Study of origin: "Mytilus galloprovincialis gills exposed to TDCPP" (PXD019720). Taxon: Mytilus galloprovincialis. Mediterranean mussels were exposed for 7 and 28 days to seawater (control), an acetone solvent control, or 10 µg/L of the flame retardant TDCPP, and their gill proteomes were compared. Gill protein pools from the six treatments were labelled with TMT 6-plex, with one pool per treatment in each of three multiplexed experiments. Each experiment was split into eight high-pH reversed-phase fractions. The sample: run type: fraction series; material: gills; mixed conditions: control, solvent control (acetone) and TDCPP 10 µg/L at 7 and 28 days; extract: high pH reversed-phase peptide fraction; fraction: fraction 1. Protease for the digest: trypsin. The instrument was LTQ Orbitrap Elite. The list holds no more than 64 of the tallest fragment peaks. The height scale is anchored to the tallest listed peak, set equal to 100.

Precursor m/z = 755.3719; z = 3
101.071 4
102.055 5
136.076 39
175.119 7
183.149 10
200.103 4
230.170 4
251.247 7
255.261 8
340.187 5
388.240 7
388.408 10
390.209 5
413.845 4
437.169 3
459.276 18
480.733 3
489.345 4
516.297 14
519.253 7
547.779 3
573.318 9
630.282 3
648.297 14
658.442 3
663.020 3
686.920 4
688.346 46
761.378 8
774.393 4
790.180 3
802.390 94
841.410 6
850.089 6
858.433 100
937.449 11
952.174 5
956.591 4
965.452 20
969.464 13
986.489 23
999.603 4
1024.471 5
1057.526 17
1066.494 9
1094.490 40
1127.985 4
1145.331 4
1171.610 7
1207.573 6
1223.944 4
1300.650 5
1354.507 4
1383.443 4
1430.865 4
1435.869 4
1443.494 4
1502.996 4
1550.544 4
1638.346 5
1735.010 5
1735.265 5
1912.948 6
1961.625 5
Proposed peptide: (+229.16)-SAAGGDNYELAQPIEEQSR
Conf.: confident, 99%
Mods: a TMT 6/10/11-plex tag on the N-terminus
Molecular formula: C92[13C]4H151N26[15N]O36
Calculated monoisotopic mass: 2263.0920 Da
Mass error: +0.8 ppm
Matched intensity: 75%
Bonds covered: 16 of 18
Source protein: protein-tyrosine-phosphatase (MGAL_10B063198, A0A8B6H169)
Species: Mytilus galloprovincialis
Stretches of unproven order: S1-A2, Q17-S18
What each peak is: 101.071 [Q immonium] | 102.055 [E immonium] | 136.076 [Y immonium] | 175.119 [y1] | 200.103 [int AQ] | 230.170 [whole tag] | 340.187 [int PIE] | 388.240 [b2] | 390.209 [y3] | 459.276 [b3] | 516.297 [b4] | 519.253 [y4] | 573.318 [b5] | 630.282 [y5-H2O] | 648.297 [y5] | 688.346 [b6] | 761.378 [y6] | 774.393 [a7] | 802.390 [b7] | 841.410 [y7-NH3] | 858.433 [y7] | 965.452 [b8] | 969.464 [y8-NH3] | 986.489 [y8] | 1057.526 [y9] | 1066.494 [a9] | 1094.490 [b9] | 1207.573 [b10]